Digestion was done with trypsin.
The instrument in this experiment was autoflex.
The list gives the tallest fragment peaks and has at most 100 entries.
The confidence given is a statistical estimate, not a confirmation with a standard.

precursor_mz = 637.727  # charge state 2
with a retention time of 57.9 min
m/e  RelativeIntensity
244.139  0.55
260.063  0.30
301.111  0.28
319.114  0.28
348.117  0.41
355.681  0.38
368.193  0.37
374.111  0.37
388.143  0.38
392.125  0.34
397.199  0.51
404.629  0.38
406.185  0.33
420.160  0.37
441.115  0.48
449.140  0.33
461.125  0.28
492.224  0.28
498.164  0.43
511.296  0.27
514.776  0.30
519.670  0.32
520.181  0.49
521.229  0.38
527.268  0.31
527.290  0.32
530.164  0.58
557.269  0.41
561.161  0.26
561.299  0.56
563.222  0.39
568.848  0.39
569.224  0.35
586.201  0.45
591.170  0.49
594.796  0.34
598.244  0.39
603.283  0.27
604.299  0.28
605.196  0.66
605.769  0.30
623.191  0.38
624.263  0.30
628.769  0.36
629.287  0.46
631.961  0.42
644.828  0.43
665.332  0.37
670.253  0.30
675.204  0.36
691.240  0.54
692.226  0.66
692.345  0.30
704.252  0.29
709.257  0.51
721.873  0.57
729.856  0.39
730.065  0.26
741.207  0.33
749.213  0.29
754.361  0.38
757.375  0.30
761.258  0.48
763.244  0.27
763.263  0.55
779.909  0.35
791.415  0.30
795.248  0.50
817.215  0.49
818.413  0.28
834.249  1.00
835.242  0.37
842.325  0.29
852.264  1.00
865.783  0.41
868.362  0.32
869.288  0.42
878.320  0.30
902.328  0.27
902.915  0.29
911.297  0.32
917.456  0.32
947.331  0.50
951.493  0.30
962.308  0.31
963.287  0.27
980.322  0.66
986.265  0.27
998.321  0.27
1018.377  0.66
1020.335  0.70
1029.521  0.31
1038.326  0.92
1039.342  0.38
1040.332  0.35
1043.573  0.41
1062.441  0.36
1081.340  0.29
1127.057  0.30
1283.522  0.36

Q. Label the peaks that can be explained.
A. b8-H2O at 834.249 | b8 at 852.264 | b9 at 1038.326 | b9-H2O at 1020.335 | b7 at 692.226 | b6 at 605.196 | b5-H2O at 530.164 | y6-H2O at 709.257 | y7-H2O at 869.288 | b4 at 388.143 | b8-NH3 at 835.242 | b7-NH3 at 675.204 | y5 at 670.253 | b3 at 301.111

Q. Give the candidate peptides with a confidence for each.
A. DQGSC[Carbamidomethyl]GSC[Carbamidomethyl]WAF
Conf.: confident, 98%

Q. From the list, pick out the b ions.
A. b3, b4, b6, b7, b8 and b9.

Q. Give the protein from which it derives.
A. Cathepsin B (CTSB, P07858), residues 101 to 111.